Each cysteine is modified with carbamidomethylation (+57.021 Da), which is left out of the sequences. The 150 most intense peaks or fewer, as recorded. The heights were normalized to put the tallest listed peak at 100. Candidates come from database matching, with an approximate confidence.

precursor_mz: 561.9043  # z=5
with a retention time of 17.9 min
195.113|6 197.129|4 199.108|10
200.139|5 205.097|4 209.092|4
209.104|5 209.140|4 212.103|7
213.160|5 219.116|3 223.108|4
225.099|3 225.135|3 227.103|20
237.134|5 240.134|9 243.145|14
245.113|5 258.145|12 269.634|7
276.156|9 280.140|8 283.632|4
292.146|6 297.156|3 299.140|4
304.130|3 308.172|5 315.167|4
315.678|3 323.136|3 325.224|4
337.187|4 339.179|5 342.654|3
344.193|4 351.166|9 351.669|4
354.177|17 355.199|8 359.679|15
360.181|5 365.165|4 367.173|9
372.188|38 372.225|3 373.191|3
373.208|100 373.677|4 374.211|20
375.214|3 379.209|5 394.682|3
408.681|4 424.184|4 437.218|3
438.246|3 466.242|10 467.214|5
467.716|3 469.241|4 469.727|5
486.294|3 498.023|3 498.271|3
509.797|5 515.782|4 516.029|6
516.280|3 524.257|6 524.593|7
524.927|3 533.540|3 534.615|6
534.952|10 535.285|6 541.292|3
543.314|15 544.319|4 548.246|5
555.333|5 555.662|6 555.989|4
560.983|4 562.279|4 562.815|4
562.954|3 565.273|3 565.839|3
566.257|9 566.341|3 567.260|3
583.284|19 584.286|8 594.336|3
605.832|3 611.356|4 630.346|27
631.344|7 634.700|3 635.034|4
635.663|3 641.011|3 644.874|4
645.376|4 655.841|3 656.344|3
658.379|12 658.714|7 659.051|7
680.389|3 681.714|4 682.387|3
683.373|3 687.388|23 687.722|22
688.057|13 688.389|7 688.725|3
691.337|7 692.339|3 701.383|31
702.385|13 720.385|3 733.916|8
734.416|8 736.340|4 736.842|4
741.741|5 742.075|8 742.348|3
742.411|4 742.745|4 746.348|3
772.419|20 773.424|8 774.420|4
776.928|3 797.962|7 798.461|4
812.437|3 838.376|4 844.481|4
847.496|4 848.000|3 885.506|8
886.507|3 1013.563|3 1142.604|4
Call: GGKEPNYSAAHVKPVKEQLAASGLPEK, 0.99
Modified residues: none
Explained intensity: 68%
Backbone bonds with an ion: 20 of 26
From protein: Phospho-2-dehydro-3-deoxyheptonate aldolase (aroG, B6ER72)
Residues: 234-260
Protein's organism: Aliivibrio salmonicida
Fragment matches:
373.21 → y3
372.19 → b4
701.38 → y7
630.35 → y6
687.39 → y20^3
687.72 → y20^3 iso1
374.21 → y3 iso1
772.42 → y8
227.10 → internal EP
583.28 → b6
354.18 → b4-H2O
543.31 → y5
243.15 → b3
702.39 → y7 iso1
688.06 → y20^3 iso2
258.15 → y2-H2O
658.38 → y19^3
199.11 → internal EP-CO
276.16 → y2
566.26 → b6-NH3
367.17 → internal SAAH
355.20 → y3-H2O
885.51 → y9
742.08 → y21^3 iso1
280.14 → internal AAH
734.42 → y14^2 iso1
733.92 → y14^2
773.42 → y8 iso1
584.29 → b6 iso1
797.96 → y15^2
688.39 → y20^3 iso3
658.71 → y19^3 iso1
659.05 → y19^3 iso2
631.34 → y6 iso1
212.10 → internal PN
292.15 → b6^2
209.10 → internal AH
379.21 → internal AAHV
548.25 → b11-NH3^2
741.74 → y21^3
237.13 → internal HV
308.17 → internal AHV
1142.60 → y11
365.17 → b7-NH3^2
635.03 → y18^3 iso1
469.24 → b5
197.13 → internal PV
315.17 → internal GKE
325.22 → internal VKP
847.50 → y16^2
408.68 → b8-NH3^2
544.32 → y5 iso1
209.14 → internal HV-CO
209.09 → internal EP-H2O
742.75 → y21^3 iso3
742.41 → y21^3 iso2
798.46 → y15^2 iso1
283.63 → b6-NH3^2
373.68 → b7^2
344.19 → a4
565.27 → b6-H2O
848.00 → y16^2 iso1
886.51 → y9 iso1
375.21 → y3 iso2
373.19 → b4 iso1
567.26 → b6-NH3 iso1
486.29 → y4
683.37 → y7-H2O
1013.56 → y10
225.14 → b3-H2O
297.16 → internal GKE-H2O
315.68 → y6^2
634.70 → y18^3
746.35 → b7

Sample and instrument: The sample was prepared from Aliivibrio salmonicida LFI1238. Recorded for this sample: strain: LFI1238; medium: minimal medium with 1% beta-chitin as sole carbon source; time: mid-exponential phase. Proteolysis: trypsin. Acquisition: HCD on Q Exactive.